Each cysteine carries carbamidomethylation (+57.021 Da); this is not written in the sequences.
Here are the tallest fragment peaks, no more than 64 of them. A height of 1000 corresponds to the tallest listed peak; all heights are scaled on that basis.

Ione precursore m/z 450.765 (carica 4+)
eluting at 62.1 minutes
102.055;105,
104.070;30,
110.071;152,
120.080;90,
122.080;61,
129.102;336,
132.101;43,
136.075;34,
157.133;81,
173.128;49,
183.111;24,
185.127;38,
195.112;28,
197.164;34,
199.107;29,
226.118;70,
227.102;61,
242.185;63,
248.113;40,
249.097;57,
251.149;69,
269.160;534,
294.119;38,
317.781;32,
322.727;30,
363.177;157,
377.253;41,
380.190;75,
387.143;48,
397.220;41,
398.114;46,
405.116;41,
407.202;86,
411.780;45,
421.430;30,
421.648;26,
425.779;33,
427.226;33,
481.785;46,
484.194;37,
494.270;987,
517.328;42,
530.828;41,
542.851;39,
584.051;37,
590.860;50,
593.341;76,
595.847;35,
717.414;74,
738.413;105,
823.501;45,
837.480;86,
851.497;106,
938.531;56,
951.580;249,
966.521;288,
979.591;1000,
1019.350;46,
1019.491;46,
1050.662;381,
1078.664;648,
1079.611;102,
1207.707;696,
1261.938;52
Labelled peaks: immonium E 102.055, immonium H 110.071, y1 132.101, internal-PE-28 199.107, internal-PQ 226.118, internal-PE 227.102, b2 242.185, y2-18 251.149, y2 269.160, internal-PQH 363.177, b6^2 377.253, y3-17 380.190, y3 397.220, b7^2 425.779, b8-17^2 481.785, y4 494.270, b9-18^2 530.828, y5 593.341, b10-17^2 595.847, b8 979.591, a9 1050.662, b9 1078.664, b10 1207.707
Best match: KLLERLPEVEVPQHL 99%
Mods: none
Molecular formula: C82H138N22O23
Share of listed intensity explained: 66%

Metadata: Sample conditions: organism: Homo sapiens infected with Mycobacterium bovis BCG; strain: THP-1; material: macrophage-like cells (PMA-differentiated); treatment: infection with BCG-GFP; extract: HLA class I-bound peptides (W6/32 immunoprecipitation); fraction: pooled odd HPLC fractions. No protease was added before measurement. The peptides were measured on Orbitrap Fusion Lumos.